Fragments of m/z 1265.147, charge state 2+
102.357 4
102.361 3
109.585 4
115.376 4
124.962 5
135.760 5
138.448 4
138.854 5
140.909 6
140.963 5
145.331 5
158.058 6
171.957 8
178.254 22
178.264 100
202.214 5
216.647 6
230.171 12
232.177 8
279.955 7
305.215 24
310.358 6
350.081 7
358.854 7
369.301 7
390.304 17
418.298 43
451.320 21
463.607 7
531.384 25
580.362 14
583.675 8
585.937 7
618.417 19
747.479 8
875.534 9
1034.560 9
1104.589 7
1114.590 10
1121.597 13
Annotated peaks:
451.320,y1 +K(+304.21)
580.362,y2 +E
1114.590,y7
418.298,b1 +(+304.21)-L
531.384,b2 +L
618.417,b3 +S
1034.560,b6 +QQC(+57.02)
1121.597,b7 +S
390.304,a1
305.215,tag ion
Suggested sequence: (+304.21)-LLSQQC(+57.02)SYMGGC(+57.02)FLEK(+304.21) (prob. 99%)
Modified residues: a TMTpro tag on the N-terminus, carbamidomethylation on C6, carbamidomethylation on C12 and a TMTpro tag on K16
Elemental formula: C98[13C]14H179N23[15N]4O32S3
Explained intensity: 40%
Cleavages seen: 8 of 15
Source protein: Sarcalumenin (Srl, Q7TQ48)
Position in protein: 414-429
Organism: Mus musculus

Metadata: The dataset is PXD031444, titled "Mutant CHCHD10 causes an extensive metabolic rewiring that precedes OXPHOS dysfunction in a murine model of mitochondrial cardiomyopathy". Taxonomy: Mus musculus. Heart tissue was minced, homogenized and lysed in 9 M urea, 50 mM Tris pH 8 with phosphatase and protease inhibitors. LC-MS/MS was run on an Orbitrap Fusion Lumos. Sample details: material: heart. The proteins were cleaved with trypsin. Instrument: Orbitrap Fusion Lumos (fragmentation by HCD).